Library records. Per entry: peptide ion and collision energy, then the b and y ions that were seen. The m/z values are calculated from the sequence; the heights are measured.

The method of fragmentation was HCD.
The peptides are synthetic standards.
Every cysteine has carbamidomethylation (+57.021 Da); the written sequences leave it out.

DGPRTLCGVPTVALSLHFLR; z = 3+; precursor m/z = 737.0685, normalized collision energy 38
175.119 600 y1
286.669 37 y4 2+
288.203 142 y2
386.727 43 y6 2+
400.690 41 b7 2+
429.200 122 b8 2+
435.271 224 y3
443.269 64 y7 2+
478.735 45 b9 2+
528.322 47 y9 2+
572.330 373 y4
627.372 176 y11 2+
640.341 167 b6
685.414 216 y5
772.446 835 y6
800.372 155 b7
857.393 999 b8
885.531 651 y7
956.462 729 b9
956.568 605 y8
1055.636 357 y9
1154.562 133 b11
1156.684 299 y10
1253.736 692 y11

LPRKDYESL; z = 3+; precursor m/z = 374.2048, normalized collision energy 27
132.102 441 y1
211.144 17 b2
219.134 182 y2
305.687 29 b5 2+
348.177 47 y3
367.245 24 b3
387.219 83 b6 2+
451.740 179 b7 2+
455.735 13 y7 2+
495.256 999 b8 2+
504.261 527 y8 2+
610.367 66 b5
773.430 38 b6

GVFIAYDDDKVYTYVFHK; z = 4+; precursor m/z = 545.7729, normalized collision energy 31
147.113 148 y1
157.097 377 b2
284.172 406 y2
304.166 283 b3
347.190 20 y5 2+
397.713 18 y6 2+
417.250 15 b4
431.240 416 y3
433.896 20 y10 3+
479.245 16 y7 2+
528.779 14 y8 2+
530.309 273 y4
564.935 64 y13 3+
588.614 64 y14 3+
592.827 92 y9 2+
650.340 155 y10 2+
651.350 23 b6
693.372 254 y5
707.854 167 y11 2+
708.354 112 y17 3+
765.367 588 y12 2+
766.377 227 b7
794.420 334 y6
846.899 532 y13 2+
882.417 999 y14 2+
938.959 40 y15 2+
957.483 491 y7
1056.551 231 y8
1184.646 41 y9

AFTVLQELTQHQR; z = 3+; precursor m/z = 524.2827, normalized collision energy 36
175.119 238 y1
219.113 444 b2
220.622 42 y3 2+
284.651 8 y4 2+
303.178 321 y2
320.160 203 b3
335.175 97 y5 2+
391.717 97 y6 2+
440.236 547 y3
456.238 98 y7 2+
520.268 196 y8 2+
568.295 499 y4
576.810 468 y9 2+
626.344 104 y10 2+
669.343 952 y5
676.868 122 y11 2+
782.427 674 y6
911.469 999 y7
1039.528 568 y8
1152.612 326 y9
1251.680 13 y10

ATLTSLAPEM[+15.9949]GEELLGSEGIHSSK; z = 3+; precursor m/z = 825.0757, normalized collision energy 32
147.113 61 y1
173.092 107 b2
234.145 39 y2
286.176 29 b3
321.177 179 y3
387.224 92 b4
451.222 25 y9 2+
458.236 245 y4
474.256 30 b5
507.764 17 y10 2+
571.320 35 y5
587.340 27 b6
628.341 152 y6
658.377 45 b7
757.384 74 y7
795.377 77 y15 2+
844.416 136 y8
859.899 30 y16 2+
901.437 565 y9
908.425 999 y17 2+
943.944 355 y18 2+
1000.486 77 y19 2+
1014.521 288 y10
1044.002 61 y20 2+
1094.526 54 y21 2+
1127.605 130 y11
1256.648 108 y12
1385.691 15 y13
1442.712 81 y14
1589.748 31 y15
1815.843 31 y17

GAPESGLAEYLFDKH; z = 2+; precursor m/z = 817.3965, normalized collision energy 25
129.066 6 b2
156.077 122 y1
226.119 15 b3
284.172 56 y2
355.161 17 b4
399.199 35 y3
442.193 27 b5
499.215 14 b6
546.267 42 y4
596.803 4 y10 2+
612.299 38 b7
640.320 45 y11 2+
659.351 30 y5
683.336 24 b8
704.841 9 y12 2+
753.367 999 y13 2+
788.886 18 y14 2+
812.378 20 b9
822.414 43 y6
951.457 44 y7
975.442 11 b10
1022.494 78 y8
1088.526 17 b11
1135.578 17 y9
1192.600 48 y10
1235.594 8 b12
1279.632 51 y11
1350.621 31 b13
1408.674 16 y12
1478.716 12 b14
1505.727 6 y13

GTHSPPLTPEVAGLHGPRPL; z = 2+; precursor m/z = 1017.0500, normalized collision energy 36
296.135 486 b3
383.167 390 b4
482.309 79 y4
539.330 164 y5
621.851 73 y12 2+
676.389 124 y6
777.444 106 y15 2+
825.970 454 y16 2+
846.494 107 y8
917.532 191 y9
1016.600 204 y10
1242.695 999 y12
1343.743 189 y13
1456.827 138 y14
1553.880 346 y15
1650.933 530 y16

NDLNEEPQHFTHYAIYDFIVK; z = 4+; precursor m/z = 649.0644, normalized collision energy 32
147.113 782 y1
230.077 999 b2
246.181 519 y2
343.161 378 b3
359.265 136 y3
457.204 58 b4
506.334 304 y4
621.361 165 y5
626.989 331 y15 3+
634.837 92 y10 2+
751.032 176 y18 3+
758.895 157 y12 2+
783.359 103 b19 3+
784.424 467 y6
788.727 121 y19 3+
816.382 62 b20 3+
827.425 386 y13 2+
891.454 63 y14 2+
897.508 427 y7
939.981 820 y15 2+
968.545 564 y8
1004.502 162 y16 2+
1069.023 75 y17 2+
1126.045 69 y18 2+
1131.609 295 y9
1268.667 75 y10
1369.715 92 y11
1516.783 79 y12

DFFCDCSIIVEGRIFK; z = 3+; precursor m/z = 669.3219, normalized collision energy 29
147.113 215 y1
263.103 371 b2
294.181 77 y2
410.171 67 b3
481.295 77 y8 2+
620.388 118 y5
661.368 175 y11 2+
718.882 410 y12 2+
749.430 175 y6
798.897 825 y13 2+
848.499 274 y7
872.431 999 y14 2+
961.583 248 y8
1161.699 62 y10
1436.757 67 y12